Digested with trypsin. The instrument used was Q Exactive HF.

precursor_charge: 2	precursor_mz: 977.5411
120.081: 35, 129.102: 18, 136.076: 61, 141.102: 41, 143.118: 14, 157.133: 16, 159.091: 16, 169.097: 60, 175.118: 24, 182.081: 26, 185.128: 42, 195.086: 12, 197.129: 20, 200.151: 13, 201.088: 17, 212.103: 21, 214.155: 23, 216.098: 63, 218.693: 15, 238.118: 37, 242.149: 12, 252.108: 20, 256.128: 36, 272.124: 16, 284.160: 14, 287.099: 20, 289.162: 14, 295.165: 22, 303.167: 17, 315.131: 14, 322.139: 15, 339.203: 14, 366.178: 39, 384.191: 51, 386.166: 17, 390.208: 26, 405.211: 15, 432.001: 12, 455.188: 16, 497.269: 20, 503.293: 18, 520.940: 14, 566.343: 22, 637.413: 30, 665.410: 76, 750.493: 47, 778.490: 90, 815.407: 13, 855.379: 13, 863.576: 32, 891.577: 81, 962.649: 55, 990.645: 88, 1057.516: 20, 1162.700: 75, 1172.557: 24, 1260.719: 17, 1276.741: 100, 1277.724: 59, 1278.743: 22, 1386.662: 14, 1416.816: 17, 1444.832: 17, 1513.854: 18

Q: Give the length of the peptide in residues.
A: 19 residues in total.

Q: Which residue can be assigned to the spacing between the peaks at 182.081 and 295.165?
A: The residue matching the gap of 113.084 is leucine or isoleucine (L/I), residue mass 113.084.

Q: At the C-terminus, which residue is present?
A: Tyrosine, Y.

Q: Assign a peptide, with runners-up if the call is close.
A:
1. RAPGLAVILVGDNPASQIY | 99%

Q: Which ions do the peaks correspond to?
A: 136.076 imm. Y | 182.081 y1 | 200.151 a2 | 238.118 PAS-H2O internal | 242.149 GLA internal | 256.128 PAS internal | 272.124 VGD internal | 287.099 GDN internal | 295.165 y2 | 339.203 APGL internal | 384.191 PASQ internal | 386.166 VGDN internal | 405.211 y3-H2O | 497.269 PASQI internal | 566.343 b6 | 637.413 a7 | 665.410 b7 | 778.490 b8 | 891.577 b9 | 962.649 a10 | 990.645 b10 | 1162.700 b12 | 1276.741 b13 | 1444.832 b15 | 1513.854 b16-H2O

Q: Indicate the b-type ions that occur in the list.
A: b6, b7, b8, b9, b10, b12, b13 and b15.